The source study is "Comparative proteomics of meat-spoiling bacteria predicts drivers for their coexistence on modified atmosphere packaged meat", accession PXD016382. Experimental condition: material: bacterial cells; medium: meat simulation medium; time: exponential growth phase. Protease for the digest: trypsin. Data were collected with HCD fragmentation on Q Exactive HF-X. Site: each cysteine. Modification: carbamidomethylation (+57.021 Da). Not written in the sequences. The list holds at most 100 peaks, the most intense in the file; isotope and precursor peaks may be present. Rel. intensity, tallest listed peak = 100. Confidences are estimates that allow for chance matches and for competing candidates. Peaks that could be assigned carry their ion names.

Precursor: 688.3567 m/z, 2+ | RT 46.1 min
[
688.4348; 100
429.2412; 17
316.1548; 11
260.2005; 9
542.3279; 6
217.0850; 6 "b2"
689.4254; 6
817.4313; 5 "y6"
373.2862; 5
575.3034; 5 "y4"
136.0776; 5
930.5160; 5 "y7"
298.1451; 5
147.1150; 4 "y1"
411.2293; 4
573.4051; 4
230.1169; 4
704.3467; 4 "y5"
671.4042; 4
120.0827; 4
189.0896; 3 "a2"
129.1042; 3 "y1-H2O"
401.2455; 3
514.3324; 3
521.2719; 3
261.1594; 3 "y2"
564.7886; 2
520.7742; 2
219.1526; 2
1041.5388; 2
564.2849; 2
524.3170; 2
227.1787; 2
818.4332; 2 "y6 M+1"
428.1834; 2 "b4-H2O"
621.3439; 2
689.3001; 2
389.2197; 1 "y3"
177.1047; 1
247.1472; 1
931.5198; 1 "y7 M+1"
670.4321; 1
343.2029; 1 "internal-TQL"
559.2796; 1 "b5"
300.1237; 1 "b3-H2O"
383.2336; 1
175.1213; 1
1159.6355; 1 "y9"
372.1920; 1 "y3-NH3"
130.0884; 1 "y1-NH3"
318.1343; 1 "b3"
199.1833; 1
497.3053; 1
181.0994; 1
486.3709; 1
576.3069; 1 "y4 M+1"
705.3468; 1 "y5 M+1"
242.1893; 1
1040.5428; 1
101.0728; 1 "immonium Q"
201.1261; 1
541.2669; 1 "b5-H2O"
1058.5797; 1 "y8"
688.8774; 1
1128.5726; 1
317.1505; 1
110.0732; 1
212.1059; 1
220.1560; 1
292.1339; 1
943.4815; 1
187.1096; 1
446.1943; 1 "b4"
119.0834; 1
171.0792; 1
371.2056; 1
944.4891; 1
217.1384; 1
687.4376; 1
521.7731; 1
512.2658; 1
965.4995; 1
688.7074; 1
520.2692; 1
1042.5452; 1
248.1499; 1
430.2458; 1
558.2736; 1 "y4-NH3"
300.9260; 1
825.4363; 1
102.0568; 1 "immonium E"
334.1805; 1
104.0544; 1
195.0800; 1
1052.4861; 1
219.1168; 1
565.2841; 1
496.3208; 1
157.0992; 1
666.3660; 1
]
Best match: SETQLLEWQNK (0.99)
Modified residues: none
Backbone bonds with an ion: 9 of 10
Order not fixed by the main ion series: S1-E2